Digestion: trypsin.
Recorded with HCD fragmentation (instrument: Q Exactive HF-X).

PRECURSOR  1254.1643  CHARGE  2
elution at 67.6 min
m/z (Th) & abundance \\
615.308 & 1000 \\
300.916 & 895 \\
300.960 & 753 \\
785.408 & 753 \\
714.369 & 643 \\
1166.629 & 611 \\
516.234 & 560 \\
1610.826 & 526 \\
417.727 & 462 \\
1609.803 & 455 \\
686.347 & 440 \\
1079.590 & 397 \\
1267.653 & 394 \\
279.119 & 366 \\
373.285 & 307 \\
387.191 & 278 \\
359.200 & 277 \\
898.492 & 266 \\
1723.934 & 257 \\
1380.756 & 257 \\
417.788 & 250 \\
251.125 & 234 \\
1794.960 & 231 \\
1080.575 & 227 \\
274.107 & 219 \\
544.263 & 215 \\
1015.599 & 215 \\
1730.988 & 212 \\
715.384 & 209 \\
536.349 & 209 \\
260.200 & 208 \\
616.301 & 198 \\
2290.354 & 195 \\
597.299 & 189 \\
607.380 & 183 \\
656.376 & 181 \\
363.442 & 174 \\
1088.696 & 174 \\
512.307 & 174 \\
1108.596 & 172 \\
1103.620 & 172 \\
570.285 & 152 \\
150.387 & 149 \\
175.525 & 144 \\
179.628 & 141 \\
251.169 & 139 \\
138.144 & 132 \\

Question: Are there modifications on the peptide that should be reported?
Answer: Yes, as follows: oxidation on M17.

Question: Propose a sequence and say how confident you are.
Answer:
- ASDIEVVAINDLTSPDM(+15.99)LAYLLK (confidence 99%)

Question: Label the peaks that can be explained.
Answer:
- y2, 260.200
- b3, 274.107
- y3, 373.285
- b4, 387.191
- b5, 516.234
- y4, 536.349
- b6-H2O, 597.299
- y5, 607.380
- b6, 615.308
- b7, 714.369
- b8, 785.408
- b9, 898.492
- y9, 1079.590
- y20-H2O++, 1108.596
- y10, 1166.629
- y11, 1267.653
- y12, 1380.756
- y14, 1609.803

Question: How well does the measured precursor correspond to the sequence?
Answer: Error in ppm: +10.5 (calculated m/z 1254.1511).

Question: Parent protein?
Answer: Glyceraldehyde-3-phosphate dehydrogenase (gap, A0AB35FY40, Leuconostoc gelidum), residues 28 to 50; the same sequence is also encoded elsewhere (other genes: 1).

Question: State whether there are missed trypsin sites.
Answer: None present.